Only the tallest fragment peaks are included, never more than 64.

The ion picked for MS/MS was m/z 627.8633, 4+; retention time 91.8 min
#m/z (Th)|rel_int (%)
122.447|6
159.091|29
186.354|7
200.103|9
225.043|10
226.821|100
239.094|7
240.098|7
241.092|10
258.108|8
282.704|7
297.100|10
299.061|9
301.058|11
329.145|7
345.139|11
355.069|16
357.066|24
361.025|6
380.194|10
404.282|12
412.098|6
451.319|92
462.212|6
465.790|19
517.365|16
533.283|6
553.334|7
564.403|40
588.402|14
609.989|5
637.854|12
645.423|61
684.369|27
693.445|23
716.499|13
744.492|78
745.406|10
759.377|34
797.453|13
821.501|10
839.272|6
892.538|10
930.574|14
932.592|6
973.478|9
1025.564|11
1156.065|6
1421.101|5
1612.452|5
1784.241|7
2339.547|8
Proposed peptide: [TMTpro]-VLAGVWSQEAASIAQEIK[TMTpro]
Chance of being right: 0.99
PTMs: a TMTpro tag on the N-terminus and a TMTpro tag on K18
Calculated mass: 2507.4245 Da
Mass error: -0.1 ppm
Bond coverage: 11 of 17
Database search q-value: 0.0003
Precursor neutral mass: 2507.424 Da
Residues the ladder does not order: S7-I13
Fragment annotation: 159.091 is imm W | 200.103 is int(AQ) | 240.098 is int(QE-H2O) | 258.108 is int(QE) | 282.704 is y2++ | 329.145 is int(QEA) | 345.139 is int(SQE) | 404.282 is b1 | 451.319 is y1 | 517.365 is b2 | 564.403 is y2 | 588.402 is b3 | 645.423 is b4 | 693.445 is y3 | 716.499 is a5 | 744.492 is b5 | 821.501 is y4 | 892.538 is y5 | 930.574 is b6

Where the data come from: Enzyme used for proteolysis: trypsin. The measurements were made on Orbitrap Fusion Lumos.